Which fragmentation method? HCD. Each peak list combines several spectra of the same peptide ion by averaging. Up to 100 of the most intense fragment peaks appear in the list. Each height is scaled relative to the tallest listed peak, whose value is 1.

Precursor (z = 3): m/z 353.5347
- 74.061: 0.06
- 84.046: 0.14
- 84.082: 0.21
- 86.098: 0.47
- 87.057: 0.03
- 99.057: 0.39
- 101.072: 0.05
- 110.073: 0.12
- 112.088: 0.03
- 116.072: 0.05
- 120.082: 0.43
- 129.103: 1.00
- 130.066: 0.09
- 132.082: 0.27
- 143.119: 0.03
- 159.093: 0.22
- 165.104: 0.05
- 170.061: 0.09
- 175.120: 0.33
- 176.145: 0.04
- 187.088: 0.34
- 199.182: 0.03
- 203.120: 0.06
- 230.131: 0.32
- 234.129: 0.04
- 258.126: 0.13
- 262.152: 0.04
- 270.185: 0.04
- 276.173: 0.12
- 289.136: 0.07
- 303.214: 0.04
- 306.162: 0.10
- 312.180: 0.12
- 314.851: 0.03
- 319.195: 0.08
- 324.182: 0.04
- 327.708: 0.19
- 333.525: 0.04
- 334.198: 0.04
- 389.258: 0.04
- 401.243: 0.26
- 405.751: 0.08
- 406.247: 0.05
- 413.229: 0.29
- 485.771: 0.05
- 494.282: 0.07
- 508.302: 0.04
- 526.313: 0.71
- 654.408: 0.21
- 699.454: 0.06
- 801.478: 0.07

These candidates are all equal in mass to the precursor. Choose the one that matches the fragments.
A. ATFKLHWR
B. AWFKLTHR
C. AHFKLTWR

Chosen: B (AWFKLTHR). How many b and y ions match? 3 for A, 10 for B and 2 for C.

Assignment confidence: 99%
Identified fragments: 74.061 imm(T); 84.082 imm(K-NH3); 86.098 imm(L/I); 110.073 imm(H); 112.088 imm(R-NH3); 120.082 imm(F); 159.093 imm(W); 175.120 y1; 230.131 a2; 258.126 b2; 276.173 int(FK); 312.180 y2; 319.195 y5-NH3++; 327.708 y5++; 389.258 int(FKL); 401.243 y6++; 413.229 y3; 485.771 y7-NH3++; 494.282 y7++; 508.302 y4-H2O; 526.313 y4; 654.408 y5; 801.478 y6